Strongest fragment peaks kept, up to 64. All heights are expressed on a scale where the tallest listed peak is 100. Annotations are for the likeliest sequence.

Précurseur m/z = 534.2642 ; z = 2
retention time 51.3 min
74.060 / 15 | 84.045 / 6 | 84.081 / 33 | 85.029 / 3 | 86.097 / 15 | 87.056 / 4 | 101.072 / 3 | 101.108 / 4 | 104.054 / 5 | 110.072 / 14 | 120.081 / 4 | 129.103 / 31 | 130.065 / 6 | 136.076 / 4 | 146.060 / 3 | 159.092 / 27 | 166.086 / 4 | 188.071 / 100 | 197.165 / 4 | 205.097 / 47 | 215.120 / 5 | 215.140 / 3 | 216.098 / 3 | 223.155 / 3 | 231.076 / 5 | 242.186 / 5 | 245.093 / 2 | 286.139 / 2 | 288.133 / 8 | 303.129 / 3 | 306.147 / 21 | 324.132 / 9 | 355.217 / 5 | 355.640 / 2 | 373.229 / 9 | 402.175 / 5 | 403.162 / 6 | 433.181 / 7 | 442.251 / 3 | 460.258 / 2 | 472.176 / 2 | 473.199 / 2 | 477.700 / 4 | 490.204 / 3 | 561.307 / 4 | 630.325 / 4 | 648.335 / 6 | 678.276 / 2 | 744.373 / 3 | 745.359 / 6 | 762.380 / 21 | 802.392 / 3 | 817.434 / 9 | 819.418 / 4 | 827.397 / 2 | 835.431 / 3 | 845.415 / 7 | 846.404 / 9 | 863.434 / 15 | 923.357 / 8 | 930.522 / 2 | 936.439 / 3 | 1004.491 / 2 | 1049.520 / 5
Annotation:
m/z 205.097: y1 +W
m/z 306.147: y2 +T
m/z 242.186: b2 +KL
m/z 373.229: b3 +M
m/z 460.258: b4 +S
m/z 561.307: b5 +T
m/z 648.335: b6 +S
m/z 762.380: b7 +N
m/z 863.434: b8 +T
m/z 288.133: y2-H2O
m/z 402.175: y3-H2O
m/z 403.162: y3-NH3
m/z 678.276: y6-NH3
m/z 355.217: b3-H2O
m/z 442.251: b4-H2O
m/z 630.325: b6-H2O
m/z 744.373: b7-H2O
m/z 745.359: b7-NH3
m/z 845.415: b8-H2O
m/z 846.404: b8-NH3
m/z 101.108: a1
m/z 835.431: a8
m/z 216.098: internal NT
m/z 303.129: internal TSN
m/z 74.060: imm(T)
m/z 84.081: imm(K-NH3)
m/z 86.097: imm(L/I)
m/z 87.056: imm(N)
m/z 104.054: imm(M)
m/z 159.092: imm(W)
Proposed peptide: KLMSTSNTW
Estimated probability: 99%
Other candidates: none close
Modified residues: none
Elemental formula: C46H74N12O15S
Calculated monoisotopic mass: 1066.5117 Da
Bonds covered: 7 of 8
From protein: Superkiller complex protein 3 (SKIC3, Q6PGP7)
Position in protein: 771-779
Organism: Homo sapiens
Neutral mass: 1066.514 Da

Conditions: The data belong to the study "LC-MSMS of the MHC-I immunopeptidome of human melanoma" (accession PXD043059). Sample species: Homo sapiens. Digestion enzyme: none used. The measurements were made on orbitrap.